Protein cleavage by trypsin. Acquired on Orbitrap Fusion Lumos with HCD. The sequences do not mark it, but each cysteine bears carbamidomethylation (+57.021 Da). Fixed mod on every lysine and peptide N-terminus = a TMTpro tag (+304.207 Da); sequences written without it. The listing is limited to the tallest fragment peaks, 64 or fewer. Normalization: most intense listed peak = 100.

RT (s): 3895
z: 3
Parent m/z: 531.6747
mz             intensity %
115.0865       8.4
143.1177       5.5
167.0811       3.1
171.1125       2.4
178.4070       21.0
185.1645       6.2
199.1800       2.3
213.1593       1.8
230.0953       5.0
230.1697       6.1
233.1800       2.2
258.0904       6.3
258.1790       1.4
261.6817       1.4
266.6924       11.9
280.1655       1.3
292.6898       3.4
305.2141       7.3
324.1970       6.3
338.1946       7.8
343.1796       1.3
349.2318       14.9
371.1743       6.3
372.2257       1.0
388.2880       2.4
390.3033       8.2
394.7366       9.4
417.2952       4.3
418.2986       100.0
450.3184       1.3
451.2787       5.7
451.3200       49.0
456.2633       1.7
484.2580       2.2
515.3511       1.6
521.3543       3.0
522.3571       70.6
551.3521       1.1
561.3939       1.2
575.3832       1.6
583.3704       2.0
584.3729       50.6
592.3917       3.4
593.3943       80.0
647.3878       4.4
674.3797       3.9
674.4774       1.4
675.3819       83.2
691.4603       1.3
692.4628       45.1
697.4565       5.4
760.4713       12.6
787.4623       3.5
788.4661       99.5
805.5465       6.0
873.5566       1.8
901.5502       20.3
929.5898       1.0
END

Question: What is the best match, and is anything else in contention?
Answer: IPCLIVAAK 99%

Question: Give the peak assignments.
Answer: [(451.3200, "y1"), (522.3571, "y2"), (261.6817, "y2 2+"), (593.3943, "y3"), (692.4628, "y4"), (805.5465, "y5"), (418.2986, "b1"), (515.3511, "b2"), (675.3819, "b3"), (788.4661, "b4"), (901.5502, "b5"), (575.3832, "y3-H2O"), (390.3033, "a1"), (647.3878, "a3"), (760.4713, "a4"), (873.5566, "a5"), (143.1177, "int(VA-CO)"), (171.1125, "int(VA)"), (185.1645, "int(IV-CO)"), (213.1593, "int(IV)"), (230.0953, "int(PC-CO)"), (258.0904, "int(PC)"), (371.1743, "int(PCL)"), (484.2580, "int(PCLI)"), (305.2141, "intact tag")]